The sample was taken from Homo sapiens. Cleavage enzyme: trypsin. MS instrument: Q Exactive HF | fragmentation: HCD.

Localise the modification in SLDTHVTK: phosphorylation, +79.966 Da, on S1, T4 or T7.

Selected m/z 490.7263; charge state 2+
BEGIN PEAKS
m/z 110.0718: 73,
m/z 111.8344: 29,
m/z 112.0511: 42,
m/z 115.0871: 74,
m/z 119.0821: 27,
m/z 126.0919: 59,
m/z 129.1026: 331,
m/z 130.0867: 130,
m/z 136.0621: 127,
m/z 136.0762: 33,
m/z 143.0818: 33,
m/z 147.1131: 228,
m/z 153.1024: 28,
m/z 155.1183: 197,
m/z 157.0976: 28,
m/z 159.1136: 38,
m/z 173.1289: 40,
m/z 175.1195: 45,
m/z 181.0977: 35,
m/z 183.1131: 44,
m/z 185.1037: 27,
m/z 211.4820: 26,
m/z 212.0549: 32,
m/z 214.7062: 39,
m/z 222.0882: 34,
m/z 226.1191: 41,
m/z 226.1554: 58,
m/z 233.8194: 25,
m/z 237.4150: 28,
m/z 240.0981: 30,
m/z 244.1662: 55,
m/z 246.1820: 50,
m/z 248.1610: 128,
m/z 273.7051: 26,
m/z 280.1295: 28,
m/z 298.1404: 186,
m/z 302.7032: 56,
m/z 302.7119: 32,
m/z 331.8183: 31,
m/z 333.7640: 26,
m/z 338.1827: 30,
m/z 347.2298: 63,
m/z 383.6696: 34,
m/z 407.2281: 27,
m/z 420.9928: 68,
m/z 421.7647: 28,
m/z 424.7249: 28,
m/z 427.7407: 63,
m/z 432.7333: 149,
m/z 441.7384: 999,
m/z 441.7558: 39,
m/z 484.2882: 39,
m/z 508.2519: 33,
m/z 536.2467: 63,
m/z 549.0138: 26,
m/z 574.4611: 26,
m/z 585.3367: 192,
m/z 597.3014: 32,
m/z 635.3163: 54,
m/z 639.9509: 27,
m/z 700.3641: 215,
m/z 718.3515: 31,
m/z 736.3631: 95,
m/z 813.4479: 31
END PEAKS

The modification lies on S1, hence S(ph)LDTHVTK. On the basis of y5 at 585.3367, y6 at 700.3641 and y7 at 813.4479, the site that fits is S1, not T4. With the modification on S1 there is a fit to y2 at 248.1610, y5 at 585.3367 and y6 at 700.3641; with it on T7 there is not.

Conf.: 99%
Interpreted peaks:
441.74,prec-H3PO4++
129.10,y1-H2O
147.11,y1
700.36,y6
585.34,y5
298.14,b3-H3PO4
130.09,y1-NH3
248.16,y2
736.36,b7-H3PO4
110.07,imm H
536.25,b5-H3PO4
347.23,y3
635.32,b6-H3PO4
183.11,b2-H3PO4
484.29,y4
813.45,y7
338.18,internal THV
407.23,y7++